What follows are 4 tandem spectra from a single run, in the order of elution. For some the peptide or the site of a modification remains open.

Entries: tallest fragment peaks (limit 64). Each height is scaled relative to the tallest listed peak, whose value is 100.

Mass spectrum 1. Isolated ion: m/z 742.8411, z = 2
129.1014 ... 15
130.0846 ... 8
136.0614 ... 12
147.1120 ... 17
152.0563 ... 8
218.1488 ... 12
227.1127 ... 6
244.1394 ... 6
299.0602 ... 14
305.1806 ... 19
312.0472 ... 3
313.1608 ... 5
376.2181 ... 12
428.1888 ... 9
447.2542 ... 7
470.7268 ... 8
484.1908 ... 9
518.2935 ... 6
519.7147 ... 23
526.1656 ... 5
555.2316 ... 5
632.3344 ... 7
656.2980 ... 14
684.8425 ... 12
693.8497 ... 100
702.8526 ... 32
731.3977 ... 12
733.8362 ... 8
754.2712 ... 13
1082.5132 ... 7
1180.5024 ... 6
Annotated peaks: y1 147.1120, y2 218.1488, y3 305.1806, y4 376.2181, y5 447.2542, y6 518.2935, y7 632.3344, y8 731.3977, b2 244.1394, b4 526.1656, b6 754.2712, b8²⁺ 484.1908, b9²⁺ 519.7147, b10²⁺ 555.2316, b11 1180.5024, y1-H2O 129.1014, y1-NH3 130.0846, b2-NH3 227.1127, b3-H3PO4 313.1608, b4-H3PO4 428.1888, b6-H3PO4 656.2980, b9-H3PO4²⁺ 470.7268, b11-H3PO4 1082.5132, parent-H3PO4²⁺ 693.8497, parent-H2O²⁺ 733.8362
First choice: SRS[Phospho]DIDVNAAASAK
Probability: 95%
Modifications: phosphorylation on S3; Precursor error: +0.6 ppm; Bonds covered: 10 of 13; Protein match: CLIP-associating protein 1 (CLASP1, Q7Z460); Neutral mass: 1483.668 Da

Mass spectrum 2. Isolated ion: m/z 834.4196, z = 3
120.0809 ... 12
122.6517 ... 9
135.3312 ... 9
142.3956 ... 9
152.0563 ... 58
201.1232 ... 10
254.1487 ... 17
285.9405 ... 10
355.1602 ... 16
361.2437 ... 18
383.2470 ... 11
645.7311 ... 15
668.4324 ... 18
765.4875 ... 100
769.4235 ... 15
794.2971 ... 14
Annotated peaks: y3 361.2437, y6 668.4324, y7 765.4875, y7²⁺ 383.2470, b3-H2O 254.1487, internal SL 201.1232, internal PEQ 355.1602
First choice: ASLVALPEQTASEEET[Phospho]PPPLLTK
Probability: 20%
Competing matches: ASLVALPEQTAS[Phospho]EEETPPPLLTK [15%]; AS[Phospho]LVALPEQTASEEETPPPLLTK [15%]; ASLVALPEQT[Phospho]ASEEETPPPLLTK [5%]
The doubt is over which residue is modified.
Neutral mass: 2500.237 Da

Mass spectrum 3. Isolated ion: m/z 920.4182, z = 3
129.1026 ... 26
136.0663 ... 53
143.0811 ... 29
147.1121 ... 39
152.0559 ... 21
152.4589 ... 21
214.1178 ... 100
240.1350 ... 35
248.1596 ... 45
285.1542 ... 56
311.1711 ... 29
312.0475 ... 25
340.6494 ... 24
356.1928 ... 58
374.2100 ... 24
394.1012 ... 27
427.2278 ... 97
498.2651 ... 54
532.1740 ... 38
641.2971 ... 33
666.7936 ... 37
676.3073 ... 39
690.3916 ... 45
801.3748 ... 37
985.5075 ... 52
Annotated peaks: y1 147.1121, y2 248.1596, y11²⁺ 641.2971, b2 143.0811, b3 214.1178, b4 285.1542, b5 356.1928, b6 427.2278, b7 498.2651, b12 985.5075, y1-H2O 129.1026, internal AAP 240.1350, internal PES[Phospho] 394.1012
First choice: AAAAAAAATMALAAPSS[Phospho]PTPES[Phospho]PTMLTK
Probability: 35%
Competing matches: AAAAAAAATMALAAPS[Phospho]SPTPES[Phospho]PTMLTK [15%]; AAAAAAAATMALAAPSS[Phospho]PT[Phospho]PESPTMLTK [10%]; AAAAAAAATMALAAPSSPT[Phospho]PES[Phospho]PTMLTK [10%]
The doubt is over which residue is modified.
Neutral mass: 2758.233 Da

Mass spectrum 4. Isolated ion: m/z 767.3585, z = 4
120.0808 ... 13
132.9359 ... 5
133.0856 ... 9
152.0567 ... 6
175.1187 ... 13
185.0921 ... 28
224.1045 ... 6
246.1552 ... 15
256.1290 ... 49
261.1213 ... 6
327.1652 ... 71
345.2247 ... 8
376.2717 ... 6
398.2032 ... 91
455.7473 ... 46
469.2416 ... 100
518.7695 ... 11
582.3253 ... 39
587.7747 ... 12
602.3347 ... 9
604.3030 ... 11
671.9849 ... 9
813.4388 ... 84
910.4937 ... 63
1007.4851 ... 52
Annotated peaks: y1 175.1187, y2 246.1552, y3 345.2247, y5 602.3347, y8 813.4388, y9 910.4937, y9²⁺ 455.7473, b2 185.0921, b3 256.1290, b4 327.1652, b5 398.2032, b6 469.2416, b7 582.3253, y11-H3PO4²⁺ 518.7695, y14-H3PO4²⁺ 604.3030, y26-H3PO4²⁺ 1007.4851
First choice: [Acetyl]-AAAAAALSGAGTPPAGGGAGGGGAGGGGS[Phospho]PPGGWAVAR
Probability: 75%
Competing matches: [Acetyl]-AAAAAALSGAGT[Phospho]PPAGGGAGGGGAGGGGSPPGGWAVAR [15%]
The doubt is over which residue is modified.
Protein match: Forkhead box protein K2 (FOXK2, Q01167); Neutral mass: 3065.405 Da

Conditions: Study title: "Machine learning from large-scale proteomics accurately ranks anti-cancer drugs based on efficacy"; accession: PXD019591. Origin (species): Homo sapiens. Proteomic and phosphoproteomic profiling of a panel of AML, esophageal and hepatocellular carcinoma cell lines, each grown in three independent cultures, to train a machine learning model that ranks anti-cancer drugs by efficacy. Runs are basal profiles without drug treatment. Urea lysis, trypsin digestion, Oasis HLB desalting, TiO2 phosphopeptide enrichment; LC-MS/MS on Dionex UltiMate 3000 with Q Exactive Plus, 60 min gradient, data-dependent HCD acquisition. Sample conditions: material: cancer cell line. The enzyme used for digestion was trypsin. The instrument in this experiment was Q Exactive Plus.